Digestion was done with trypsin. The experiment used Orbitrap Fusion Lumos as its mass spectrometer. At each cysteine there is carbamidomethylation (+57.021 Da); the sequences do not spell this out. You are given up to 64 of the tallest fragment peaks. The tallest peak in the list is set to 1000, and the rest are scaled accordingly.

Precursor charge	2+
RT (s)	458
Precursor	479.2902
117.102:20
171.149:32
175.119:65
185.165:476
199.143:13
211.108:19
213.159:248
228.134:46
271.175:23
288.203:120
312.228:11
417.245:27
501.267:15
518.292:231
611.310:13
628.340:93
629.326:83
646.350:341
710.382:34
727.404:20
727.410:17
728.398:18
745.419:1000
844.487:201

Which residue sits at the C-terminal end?
R, arginine.

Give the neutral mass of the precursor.
With 1.00728 as the proton mass, (m/z − 1.00728) × 2 = 956.566 Da.

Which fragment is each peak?
175.119 is y1 +R, 288.203 is y2 +L, 417.245 is y3 +E, 518.292 is y4 +T, 646.350 is y5 +Q, 745.419 is y6 +V, 844.487 is y7 +V, 213.159 is b2 +IV, 312.228 is b3 +V, 271.175 is y2-17, 501.267 is y4-17, 628.340 is y5-18, 629.326 is y5-17, 727.410 is y6-18, 728.398 is y6-17, 185.165 is a2, 171.149 is internal VV-28, 199.143 is internal VV, 228.134 is internal VQ

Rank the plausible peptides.
IVVQTELR, probability 0.99

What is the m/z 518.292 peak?
m/z 518.292 is due to y4, that is, the last 4 residues (TELR), charge 1+.

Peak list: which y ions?
y1, y2, y3, y4, y5, y6 and y7.

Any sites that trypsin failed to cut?
No.

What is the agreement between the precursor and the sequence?
Calculated m/z 479.2900 implies an error of +0.4 ppm.